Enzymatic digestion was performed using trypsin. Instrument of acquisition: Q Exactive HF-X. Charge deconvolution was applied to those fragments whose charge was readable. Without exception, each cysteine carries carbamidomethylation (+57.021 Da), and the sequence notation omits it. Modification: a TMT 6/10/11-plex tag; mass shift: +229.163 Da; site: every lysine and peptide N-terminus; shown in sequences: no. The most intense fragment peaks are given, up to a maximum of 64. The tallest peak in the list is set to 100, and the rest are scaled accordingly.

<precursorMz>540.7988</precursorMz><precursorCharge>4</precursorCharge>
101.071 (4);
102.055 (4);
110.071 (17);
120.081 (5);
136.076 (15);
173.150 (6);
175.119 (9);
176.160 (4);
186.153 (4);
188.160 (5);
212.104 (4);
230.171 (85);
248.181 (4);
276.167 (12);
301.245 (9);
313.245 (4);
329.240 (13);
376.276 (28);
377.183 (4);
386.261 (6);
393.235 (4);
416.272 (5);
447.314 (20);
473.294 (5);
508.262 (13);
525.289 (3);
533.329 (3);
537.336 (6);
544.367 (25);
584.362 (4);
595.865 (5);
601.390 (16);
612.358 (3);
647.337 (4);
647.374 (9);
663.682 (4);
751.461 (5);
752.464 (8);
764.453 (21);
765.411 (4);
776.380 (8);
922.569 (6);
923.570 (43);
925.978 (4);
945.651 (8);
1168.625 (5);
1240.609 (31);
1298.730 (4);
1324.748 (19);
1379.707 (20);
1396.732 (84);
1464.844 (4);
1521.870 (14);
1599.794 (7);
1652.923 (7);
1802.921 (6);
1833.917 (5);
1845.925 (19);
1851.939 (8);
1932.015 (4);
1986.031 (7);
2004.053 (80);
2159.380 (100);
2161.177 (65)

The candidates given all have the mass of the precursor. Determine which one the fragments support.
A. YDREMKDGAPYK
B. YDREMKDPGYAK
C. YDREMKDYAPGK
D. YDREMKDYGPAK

Candidate D.

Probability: 99%
Annotation:
ion	m/z
Imm-E	102.055
Imm-Y	136.076
tag ion	230.171
y1	376.276
b1	393.235
y2	447.314
b2	508.262
y3	544.367
y4-NH3	584.362
y4	601.390
b3-NH3	647.337
y5	764.453
b4-NH3	776.380
b7-NH3	1379.707
b7	1396.732
b9-NH3	1599.794
y10	1652.923